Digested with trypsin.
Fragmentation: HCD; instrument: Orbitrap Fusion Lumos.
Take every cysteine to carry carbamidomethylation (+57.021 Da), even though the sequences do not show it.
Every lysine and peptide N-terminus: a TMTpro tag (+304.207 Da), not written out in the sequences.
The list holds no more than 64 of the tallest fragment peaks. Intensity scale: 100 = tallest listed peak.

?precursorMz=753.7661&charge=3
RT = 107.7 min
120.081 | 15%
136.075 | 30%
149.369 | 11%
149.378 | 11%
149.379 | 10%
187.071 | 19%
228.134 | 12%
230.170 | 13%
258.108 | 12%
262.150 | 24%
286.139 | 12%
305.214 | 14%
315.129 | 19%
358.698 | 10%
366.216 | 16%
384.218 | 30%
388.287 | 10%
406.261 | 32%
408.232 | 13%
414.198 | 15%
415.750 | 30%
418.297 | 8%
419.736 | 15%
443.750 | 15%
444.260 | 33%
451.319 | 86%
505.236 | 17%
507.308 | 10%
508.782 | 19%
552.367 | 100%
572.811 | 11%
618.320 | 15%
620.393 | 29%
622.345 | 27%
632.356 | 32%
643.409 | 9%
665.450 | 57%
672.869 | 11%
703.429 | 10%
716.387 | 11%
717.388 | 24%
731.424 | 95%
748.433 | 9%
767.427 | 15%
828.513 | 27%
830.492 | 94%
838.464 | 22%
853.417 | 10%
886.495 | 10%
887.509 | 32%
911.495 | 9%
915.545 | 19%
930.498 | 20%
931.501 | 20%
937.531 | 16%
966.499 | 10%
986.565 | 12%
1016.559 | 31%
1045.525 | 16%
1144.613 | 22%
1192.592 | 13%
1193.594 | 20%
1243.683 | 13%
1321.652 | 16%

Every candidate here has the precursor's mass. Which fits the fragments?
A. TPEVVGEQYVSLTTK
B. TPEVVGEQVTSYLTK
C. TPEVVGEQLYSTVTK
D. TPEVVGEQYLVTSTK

Answer: B
Match counts for b and y ions: 9 for A, 13 for B, 9 for C and 9 for D.

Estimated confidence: 0.90
Peak identities:
451.319 → y1
552.367 → y2
665.450 → y3
828.513 → y4
915.545 → y5
406.261 → b1
632.356 → b3
731.424 → b4
830.492 → b5
887.509 → b6
1016.559 → b7
1144.613 → b8
1243.683 → b9
703.429 → a4
187.071 → GE internal
228.134 → QV internal
258.108 → EQ internal
286.139 → VGE internal
315.129 → GEQ internal
414.198 → VGEQ internal
136.075 → Y immonium
305.214 → intact tag